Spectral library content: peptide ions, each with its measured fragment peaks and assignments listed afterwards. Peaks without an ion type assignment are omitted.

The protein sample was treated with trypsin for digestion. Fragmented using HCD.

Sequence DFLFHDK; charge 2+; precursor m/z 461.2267
84.080 151 <immonium K-NH3>
86.095 408 <immonium L/I>
110.071 176 <immonium H>
120.080 435 <immonium F>
129.101 222 <y1-H2O>
147.111 132 <y1>
235.107 999 <a2>
236.107 105 <a2 isotope>
253.093 98 <internal HD>
262.137 164 <y2>
263.100 216 <b2>
285.137 162 <internal FH>
398.217 104 <internal LFH>
399.199 327 <y3>
403.715 97 <y6++>
546.271 330 <y4>
659.353 364 <y5>
Estimated probability: 99%

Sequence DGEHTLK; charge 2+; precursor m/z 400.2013
84.044 105 <immonium E-H2O>
84.080 531 <immonium K-NH3>
86.096 102 <immonium L/I>
88.039 157 <a1>
102.055 293 <immonium E>
110.071 334 <immonium H>
129.102 921 <y1-H2O>
130.086 772 <y1-NH3>
145.060 135 <a2>
147.113 999 <y1>
173.055 144 <b2>
249.656 161 <y4++>
260.198 88 <y2>
342.689 461 <y6++>
361.245 233 <y3>
391.200 256 <precursor-H2O++>
411.163 90 <a4>
439.160 135 <b4>
480.294 119 <y4-H2O>
498.308 208 <y4>
522.196 187 <b5-H2O>
540.208 199 <b5>
635.284 137 <b6-H2O>
653.297 79 <b6>
684.370 86 <y6>
Estimated probability: 99%